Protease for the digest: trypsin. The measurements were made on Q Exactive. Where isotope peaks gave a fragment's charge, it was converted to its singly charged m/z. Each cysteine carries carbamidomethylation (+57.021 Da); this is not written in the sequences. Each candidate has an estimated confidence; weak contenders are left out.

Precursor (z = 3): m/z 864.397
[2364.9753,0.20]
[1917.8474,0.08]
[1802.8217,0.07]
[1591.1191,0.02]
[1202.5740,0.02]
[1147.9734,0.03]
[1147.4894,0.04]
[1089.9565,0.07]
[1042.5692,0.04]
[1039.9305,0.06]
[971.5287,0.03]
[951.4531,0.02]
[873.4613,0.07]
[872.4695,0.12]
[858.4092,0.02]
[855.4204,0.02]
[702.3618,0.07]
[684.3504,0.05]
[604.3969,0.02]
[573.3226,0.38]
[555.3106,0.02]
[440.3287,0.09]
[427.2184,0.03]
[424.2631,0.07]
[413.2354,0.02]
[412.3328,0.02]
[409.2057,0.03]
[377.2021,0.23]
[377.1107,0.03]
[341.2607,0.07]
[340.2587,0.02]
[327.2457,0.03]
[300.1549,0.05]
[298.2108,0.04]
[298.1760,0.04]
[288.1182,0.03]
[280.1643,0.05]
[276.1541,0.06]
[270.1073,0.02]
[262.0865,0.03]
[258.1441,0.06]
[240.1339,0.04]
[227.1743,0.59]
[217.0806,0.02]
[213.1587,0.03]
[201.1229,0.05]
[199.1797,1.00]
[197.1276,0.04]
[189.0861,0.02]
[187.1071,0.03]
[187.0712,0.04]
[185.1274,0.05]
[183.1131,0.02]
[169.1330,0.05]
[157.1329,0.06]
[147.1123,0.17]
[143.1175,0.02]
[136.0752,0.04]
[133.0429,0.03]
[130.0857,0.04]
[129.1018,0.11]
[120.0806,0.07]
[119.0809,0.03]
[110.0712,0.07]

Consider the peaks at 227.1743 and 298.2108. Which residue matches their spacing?
The residue matching the gap of 71.0365 is alanine (A), residue mass 71.0371.

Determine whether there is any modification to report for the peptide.
No, none to report.

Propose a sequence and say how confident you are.
LLADTCDSFNDHCAVGIEPVTEK, 0.99

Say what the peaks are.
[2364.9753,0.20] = y21
[1917.8474,0.08] = y17
[1802.8217,0.07] = y16
[1591.1191,0.02] = n/a
[1202.5740,0.02] = n/a
[1147.9734,0.03] = n/a
[1147.4894,0.04] = y20++
[1089.9565,0.07] = y19++
[1042.5692,0.04] = y10
[1039.9305,0.06] = n/a
[971.5287,0.03] = y9
[951.4531,0.02] = n/a
[873.4613,0.07] = n/a
[872.4695,0.12] = y8
[858.4092,0.02] = y15++
[855.4204,0.02] = n/a
[702.3618,0.07] = y6
[684.3504,0.05] = y6-H2O
[604.3969,0.02] = n/a
[573.3226,0.38] = y5
[555.3106,0.02] = y5-H2O
[440.3287,0.09] = n/a
[427.2184,0.03] = EPVT internal
[424.2631,0.07] = n/a
[413.2354,0.02] = b4
[412.3328,0.02] = n/a
[409.2057,0.03] = n/a
[377.2021,0.23] = y3
[377.1107,0.03] = DTC internal
[341.2607,0.07] = n/a
[340.2587,0.02] = n/a
[327.2457,0.03] = n/a
[300.1549,0.05] = LAD internal
[298.2108,0.04] = b3
[298.1760,0.04] = PVT internal
[288.1182,0.03] = ADT internal
[280.1643,0.05] = PVT-H2O internal
[276.1541,0.06] = y2
[270.1073,0.02] = ADT-H2O internal
[262.0865,0.03] = TC internal
[258.1441,0.06] = y2-H2O
[240.1339,0.04] = n/a
[227.1743,0.59] = b2
[217.0806,0.02] = DT internal
[213.1587,0.03] = n/a
[201.1229,0.05] = VT internal
[199.1797,1.00] = a2
[197.1276,0.04] = PV internal
[189.0861,0.02] = DT-CO internal
[187.1071,0.03] = n/a
[187.0712,0.04] = AD internal
[185.1274,0.05] = LA internal
[183.1131,0.02] = VT-H2O internal
[169.1330,0.05] = PV-CO internal
[157.1329,0.06] = LA-CO internal
[147.1123,0.17] = y1
[143.1175,0.02] = n/a
[136.0752,0.04] = n/a
[133.0429,0.03] = imm C(cam)
[130.0857,0.04] = y1-NH3
[129.1018,0.11] = y1-H2O
[120.0806,0.07] = imm F
[119.0809,0.03] = n/a
[110.0712,0.07] = imm H